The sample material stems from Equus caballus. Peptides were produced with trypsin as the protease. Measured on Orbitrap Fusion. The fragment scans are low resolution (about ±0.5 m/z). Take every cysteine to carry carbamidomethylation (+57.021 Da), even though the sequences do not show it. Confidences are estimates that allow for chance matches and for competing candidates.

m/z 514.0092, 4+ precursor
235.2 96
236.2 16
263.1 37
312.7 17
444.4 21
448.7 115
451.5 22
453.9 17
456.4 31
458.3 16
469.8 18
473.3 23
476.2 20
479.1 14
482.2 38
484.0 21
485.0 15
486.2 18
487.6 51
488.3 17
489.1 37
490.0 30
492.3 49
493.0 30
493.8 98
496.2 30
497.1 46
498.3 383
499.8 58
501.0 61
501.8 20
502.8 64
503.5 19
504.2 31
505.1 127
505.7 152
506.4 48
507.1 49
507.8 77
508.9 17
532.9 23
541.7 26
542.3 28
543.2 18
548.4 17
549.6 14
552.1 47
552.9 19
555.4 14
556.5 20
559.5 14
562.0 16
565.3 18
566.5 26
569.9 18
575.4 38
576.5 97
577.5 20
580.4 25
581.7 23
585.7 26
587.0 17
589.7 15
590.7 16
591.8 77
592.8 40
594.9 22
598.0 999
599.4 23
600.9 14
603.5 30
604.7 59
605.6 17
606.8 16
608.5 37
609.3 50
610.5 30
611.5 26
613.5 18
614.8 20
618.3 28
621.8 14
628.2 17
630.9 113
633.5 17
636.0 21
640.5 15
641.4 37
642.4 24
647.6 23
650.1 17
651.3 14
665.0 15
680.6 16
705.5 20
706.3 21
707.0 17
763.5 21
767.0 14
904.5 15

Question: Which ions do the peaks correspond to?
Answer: 598.0 y(15)^3, 505.7 b(13)-H2O^3, 630.9 y(16)^3, 235.2 a(2), 263.1 b(2), 641.4 y(11)^2

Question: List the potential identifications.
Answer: YVHKDETM[Oxidation]RPSTAFQVK
Posterior probability: 0.98

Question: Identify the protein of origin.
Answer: Contactin-1 (CNTN1, A0A3Q2I6U4), residues 768 to 784.

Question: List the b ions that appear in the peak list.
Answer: b2.